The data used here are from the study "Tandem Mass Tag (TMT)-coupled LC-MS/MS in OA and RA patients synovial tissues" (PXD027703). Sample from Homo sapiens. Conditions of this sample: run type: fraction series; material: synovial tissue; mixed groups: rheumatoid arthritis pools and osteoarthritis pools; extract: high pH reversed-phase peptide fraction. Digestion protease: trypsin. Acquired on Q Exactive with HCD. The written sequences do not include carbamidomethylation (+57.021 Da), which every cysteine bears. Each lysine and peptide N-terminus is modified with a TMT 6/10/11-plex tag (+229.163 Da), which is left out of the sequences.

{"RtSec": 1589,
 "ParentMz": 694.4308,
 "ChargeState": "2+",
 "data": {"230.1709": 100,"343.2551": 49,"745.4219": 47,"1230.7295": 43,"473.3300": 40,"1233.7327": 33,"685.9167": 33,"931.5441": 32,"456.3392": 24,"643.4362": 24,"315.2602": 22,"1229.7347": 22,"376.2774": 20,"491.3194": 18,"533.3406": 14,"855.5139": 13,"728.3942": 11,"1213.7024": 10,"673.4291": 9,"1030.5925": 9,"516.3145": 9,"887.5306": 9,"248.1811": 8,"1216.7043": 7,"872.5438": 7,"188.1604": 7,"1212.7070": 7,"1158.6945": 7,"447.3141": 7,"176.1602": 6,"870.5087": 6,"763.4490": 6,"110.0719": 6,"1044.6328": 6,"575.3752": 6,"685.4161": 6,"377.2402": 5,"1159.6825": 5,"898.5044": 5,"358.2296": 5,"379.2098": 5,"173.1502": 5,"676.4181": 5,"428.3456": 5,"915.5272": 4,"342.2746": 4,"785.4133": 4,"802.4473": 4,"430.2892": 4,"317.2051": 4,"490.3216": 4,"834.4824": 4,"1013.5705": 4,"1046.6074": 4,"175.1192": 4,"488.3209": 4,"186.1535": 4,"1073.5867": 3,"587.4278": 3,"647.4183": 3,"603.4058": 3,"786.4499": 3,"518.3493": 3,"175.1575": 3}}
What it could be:
- FRPDGLPK 0.99
Theoretical neutral mass: 1386.8389 Da
Error: +5.9 ppm
Backbone bonds with an ion: 6 of 7
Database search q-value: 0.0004
Protein match: Serum amyloid A-4 protein (SAA4, P35542)
Precursor neutral mass: 1386.847 Da
Order taken from the database: P3-D4
Fragment annotation: 230.1709 = cleaved tag | 376.2774 = y1 | 377.2402 = b1 | 473.3300 = y2 | 516.3145 = b2-NH3 | 533.3406 = b2 | 643.4362 = y4 | 685.9167 = precursor-NH3^2+ | 728.3942 = b4-NH3 | 745.4219 = b4 | 785.4133 = b5-NH3 | 802.4473 = b5 | 855.5139 = y6 | 887.5306 = a6 | 898.5044 = b6-NH3 | 915.5272 = b6